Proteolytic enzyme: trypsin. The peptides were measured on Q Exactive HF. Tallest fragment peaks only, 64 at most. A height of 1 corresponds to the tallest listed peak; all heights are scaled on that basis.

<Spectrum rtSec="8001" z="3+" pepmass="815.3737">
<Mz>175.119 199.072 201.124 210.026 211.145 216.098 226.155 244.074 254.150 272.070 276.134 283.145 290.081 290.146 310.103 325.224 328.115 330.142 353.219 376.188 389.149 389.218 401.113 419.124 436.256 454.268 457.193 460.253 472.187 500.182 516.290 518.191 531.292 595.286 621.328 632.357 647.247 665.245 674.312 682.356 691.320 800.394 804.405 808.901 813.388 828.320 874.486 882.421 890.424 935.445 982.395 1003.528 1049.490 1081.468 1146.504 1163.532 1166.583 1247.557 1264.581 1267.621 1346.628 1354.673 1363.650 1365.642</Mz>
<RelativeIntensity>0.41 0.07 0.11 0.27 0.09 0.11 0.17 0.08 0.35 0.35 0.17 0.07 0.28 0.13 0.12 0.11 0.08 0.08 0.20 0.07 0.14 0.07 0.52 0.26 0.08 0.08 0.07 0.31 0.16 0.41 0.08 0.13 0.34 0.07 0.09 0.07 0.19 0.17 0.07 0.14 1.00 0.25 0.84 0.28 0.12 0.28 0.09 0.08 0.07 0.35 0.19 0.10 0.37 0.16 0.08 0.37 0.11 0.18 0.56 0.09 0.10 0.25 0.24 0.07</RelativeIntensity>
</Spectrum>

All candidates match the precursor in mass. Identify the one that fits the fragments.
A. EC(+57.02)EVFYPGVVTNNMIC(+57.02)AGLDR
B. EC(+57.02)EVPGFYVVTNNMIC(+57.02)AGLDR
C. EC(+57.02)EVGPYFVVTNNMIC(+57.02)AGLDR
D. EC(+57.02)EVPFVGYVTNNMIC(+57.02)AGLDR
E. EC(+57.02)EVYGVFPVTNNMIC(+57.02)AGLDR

Which one? A, EC(+57.02)EVFYPGVVTNNMIC(+57.02)AGLDR.

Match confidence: very high, 99%
Peak annotations: y_6 = 691.320, y_7 = 804.405, y_11 = 1264.581, b_3-H2O = 401.113, b_4-H2O = 500.182, y_1 = 175.119, y_9 = 1049.490, y_10 = 1163.532, internal PGV = 254.150, b_2-H2O = 272.070, y_8 = 935.445, y_5 = 531.292, y_4 = 460.253, b_6 = 828.320, b_2 = 290.081, y_15²⁺ = 808.901, b_3 = 419.124, y_15-NH3²⁺ = 800.394, y_12 = 1363.650, internal PGVV = 353.219, b_8 = 982.395, b_5-H2O = 647.247, y_11-NH3 = 1247.557, b_9 = 1081.468, internal C(+57.02)EV = 389.149, y_2 = 290.146, b_4 = 518.191, internal VT = 201.124, internal TN = 216.098, y_12-NH3 = 1346.628, internal PGVVT = 454.268, internal TNN = 330.142, y_10-NH3 = 1146.504, y_16²⁺ = 890.424, internal EVF = 376.188